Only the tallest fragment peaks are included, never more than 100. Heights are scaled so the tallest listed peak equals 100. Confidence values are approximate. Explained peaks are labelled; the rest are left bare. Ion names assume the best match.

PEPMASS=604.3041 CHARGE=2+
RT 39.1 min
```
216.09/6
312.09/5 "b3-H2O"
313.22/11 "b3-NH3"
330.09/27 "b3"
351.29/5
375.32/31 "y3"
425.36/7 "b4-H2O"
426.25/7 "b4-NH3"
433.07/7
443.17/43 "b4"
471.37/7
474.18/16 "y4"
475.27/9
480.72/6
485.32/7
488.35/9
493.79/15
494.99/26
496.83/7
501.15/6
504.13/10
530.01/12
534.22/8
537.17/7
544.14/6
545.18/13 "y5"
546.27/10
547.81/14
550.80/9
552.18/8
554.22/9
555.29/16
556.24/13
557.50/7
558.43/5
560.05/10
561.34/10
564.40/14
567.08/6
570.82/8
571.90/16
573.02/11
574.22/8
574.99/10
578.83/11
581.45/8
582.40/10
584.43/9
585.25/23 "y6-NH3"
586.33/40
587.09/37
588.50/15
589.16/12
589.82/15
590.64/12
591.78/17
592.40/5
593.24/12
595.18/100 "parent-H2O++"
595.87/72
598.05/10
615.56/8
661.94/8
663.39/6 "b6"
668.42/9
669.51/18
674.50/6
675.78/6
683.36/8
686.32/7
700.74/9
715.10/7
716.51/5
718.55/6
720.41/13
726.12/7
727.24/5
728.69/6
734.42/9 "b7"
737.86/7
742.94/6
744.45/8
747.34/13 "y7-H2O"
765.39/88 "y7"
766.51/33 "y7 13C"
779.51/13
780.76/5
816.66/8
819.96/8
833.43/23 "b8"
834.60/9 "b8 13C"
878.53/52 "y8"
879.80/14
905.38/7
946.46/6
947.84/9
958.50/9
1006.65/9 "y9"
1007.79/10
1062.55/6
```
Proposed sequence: NSQLYGAVAER 0.99
Mods: none
Monoisotopic mass: 1206.5993 Da
Mass error: -4.7 ppm
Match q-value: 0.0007
Protein: Zinc finger and SCAN domain-containing protein 29 (ZSCAN29, Q8IWY8)
Location: 438-448
Species: Homo sapiens
Neutral mass: 1206.594 Da

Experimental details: The sample was taken from Homo sapiens. Cleavage enzyme: trypsin. Acquisition details: instrument LTQ Orbitrap Velos, fragmentation CID. Fragment masses are of low resolution, good to about 0.5 m/z.